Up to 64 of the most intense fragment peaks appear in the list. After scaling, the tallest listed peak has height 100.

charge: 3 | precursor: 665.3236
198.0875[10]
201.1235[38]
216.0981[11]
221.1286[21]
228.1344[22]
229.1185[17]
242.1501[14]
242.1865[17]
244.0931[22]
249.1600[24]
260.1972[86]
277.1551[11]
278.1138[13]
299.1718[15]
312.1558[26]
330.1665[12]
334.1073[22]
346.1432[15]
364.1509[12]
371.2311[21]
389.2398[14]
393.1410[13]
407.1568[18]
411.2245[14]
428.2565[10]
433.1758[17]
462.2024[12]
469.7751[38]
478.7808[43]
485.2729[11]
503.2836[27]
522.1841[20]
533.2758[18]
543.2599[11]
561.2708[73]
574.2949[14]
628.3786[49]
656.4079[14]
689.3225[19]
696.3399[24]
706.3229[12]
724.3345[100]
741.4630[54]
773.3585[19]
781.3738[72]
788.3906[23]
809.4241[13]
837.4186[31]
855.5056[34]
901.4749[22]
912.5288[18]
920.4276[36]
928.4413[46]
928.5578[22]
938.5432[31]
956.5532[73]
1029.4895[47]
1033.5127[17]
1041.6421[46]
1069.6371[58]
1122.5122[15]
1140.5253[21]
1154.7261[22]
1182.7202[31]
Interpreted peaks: y2 (260.1972) | y3 (389.2398) | y4 (503.2836) | y6 (781.3738) | y7 (928.4413) | y8 (1029.4895) | b4 (462.2024) | b5 (561.2708) | b6 (724.3345) | b7 (837.4186) | y2-H2O (242.1865) | y3-H2O (371.2311) | y4-H2O (485.2729) | y9-NH3 (1140.5253) | b5-H2O (543.2599) | b6-H2O (706.3229) | a5 (533.2758) | a6 (696.3399) | a7 (809.4241) | internal SDM (334.1073) | internal DMV (346.1432) | internal TFD (364.1509) | internal DYN (393.1410) | internal YNE (407.1568) | internal SDMV (433.1758) | internal DYNE (522.1841)
Candidate peptides:
1) KSDMVYLQTFDYNELK [secure, 99%]
Modifications: none | Elemental formula: C90H136N20O29S | Bond coverage: 10 of 15 | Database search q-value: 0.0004 | Organism: Fusobacterium nucleatum | Precursor neutral mass: 1992.949 Da
Likely co-fragmented peptide: RISTGLLNTILK (2+), giving b6 (628.3786) | b7 (741.4630) | b8 (855.5056) | b9 (956.5532) | b10 (1069.6371) | b11 (1182.7202)

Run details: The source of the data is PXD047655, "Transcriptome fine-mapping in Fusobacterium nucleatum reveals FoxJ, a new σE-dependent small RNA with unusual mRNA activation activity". The specimen is from Fusobacterium nucleatum subsp. nucleatum ATCC 23726. Recorded for this sample: strain: ATCC 23726; material: cells; genome: NZ_CP028109.1. Proteins were cut into peptides with trypsin. Measured on Orbitrap Fusion (HCD).